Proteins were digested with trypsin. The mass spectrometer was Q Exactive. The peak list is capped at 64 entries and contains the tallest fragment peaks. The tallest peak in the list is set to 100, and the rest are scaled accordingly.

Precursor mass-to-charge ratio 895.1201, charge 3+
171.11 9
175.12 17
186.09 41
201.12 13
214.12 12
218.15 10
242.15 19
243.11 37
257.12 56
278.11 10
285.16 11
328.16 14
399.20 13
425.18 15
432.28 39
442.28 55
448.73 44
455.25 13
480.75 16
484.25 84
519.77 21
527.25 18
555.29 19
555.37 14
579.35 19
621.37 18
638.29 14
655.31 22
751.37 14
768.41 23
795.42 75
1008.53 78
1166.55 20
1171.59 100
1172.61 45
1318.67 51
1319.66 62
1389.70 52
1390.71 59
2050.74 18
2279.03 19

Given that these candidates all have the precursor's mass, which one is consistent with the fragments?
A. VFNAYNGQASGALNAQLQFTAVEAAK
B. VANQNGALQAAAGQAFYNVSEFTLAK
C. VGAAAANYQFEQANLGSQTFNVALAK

Option B. Matched b and y fragment ions: 2 for A, 13 for B and 2 for C.

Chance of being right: 99%
Fragment ions:
b(2)	171.11
internal AN	186.09
y(2)-NH3	201.12
internal NV	214.12
y(2)	218.15
internal LQ	242.15
internal NQ	243.11
internal AGQ	257.12
internal YN	278.11
b(3)	285.16
internal AAGQ	328.16
internal FYN	425.18
y(4)	432.28
b(5)	527.25
y(5)	579.35
b(7)-NH3	638.29
b(7)	655.31
b(8)-NH3	751.37
b(8)	768.41
y(7)	795.42
y(9)	1008.53
y(10)	1171.59
y(11)	1318.67
y(11) isotope	1319.66
y(12)	1389.70
y(12) isotope	1390.71